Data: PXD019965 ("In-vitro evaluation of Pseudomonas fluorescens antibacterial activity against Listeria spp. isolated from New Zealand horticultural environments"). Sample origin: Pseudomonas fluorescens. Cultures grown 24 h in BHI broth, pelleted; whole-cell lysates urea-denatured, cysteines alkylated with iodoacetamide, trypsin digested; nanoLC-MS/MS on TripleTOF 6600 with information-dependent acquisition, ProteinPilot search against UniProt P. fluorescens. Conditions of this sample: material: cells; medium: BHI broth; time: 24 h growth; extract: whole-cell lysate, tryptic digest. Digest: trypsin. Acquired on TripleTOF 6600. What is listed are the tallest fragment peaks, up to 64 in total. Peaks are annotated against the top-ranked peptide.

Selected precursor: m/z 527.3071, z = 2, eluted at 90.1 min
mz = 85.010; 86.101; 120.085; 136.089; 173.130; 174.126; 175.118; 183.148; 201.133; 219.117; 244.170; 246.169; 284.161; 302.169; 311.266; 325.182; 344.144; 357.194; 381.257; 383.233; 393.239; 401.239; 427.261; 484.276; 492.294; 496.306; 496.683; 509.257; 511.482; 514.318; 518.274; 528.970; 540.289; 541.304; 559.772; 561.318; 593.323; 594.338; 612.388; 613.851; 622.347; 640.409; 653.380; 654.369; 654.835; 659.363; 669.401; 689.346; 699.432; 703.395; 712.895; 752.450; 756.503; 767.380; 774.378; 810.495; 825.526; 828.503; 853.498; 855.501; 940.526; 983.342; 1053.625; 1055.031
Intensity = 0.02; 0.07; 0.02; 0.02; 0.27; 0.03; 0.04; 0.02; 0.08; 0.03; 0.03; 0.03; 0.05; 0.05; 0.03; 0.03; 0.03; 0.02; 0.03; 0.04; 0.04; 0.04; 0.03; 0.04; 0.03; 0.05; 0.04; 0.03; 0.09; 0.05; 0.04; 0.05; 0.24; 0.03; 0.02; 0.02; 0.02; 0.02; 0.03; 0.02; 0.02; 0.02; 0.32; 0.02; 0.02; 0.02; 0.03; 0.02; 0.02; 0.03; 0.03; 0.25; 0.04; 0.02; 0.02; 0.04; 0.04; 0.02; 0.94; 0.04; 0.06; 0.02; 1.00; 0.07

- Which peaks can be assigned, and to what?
  * 175.12 = y1
* 540.29 = y4
* 653.38 = y5
* 752.45 = y6
* 853.50 = y7
* 302.17 = b3
* 401.24 = b4
* 514.32 = b5
* 284.16 = b3-18
* 383.23 = b4-18
* 496.31 = b5-18
* 173.13 = a2

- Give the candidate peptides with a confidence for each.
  {"SITVLFFAR": "99%"}

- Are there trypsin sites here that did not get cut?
  Count: 0.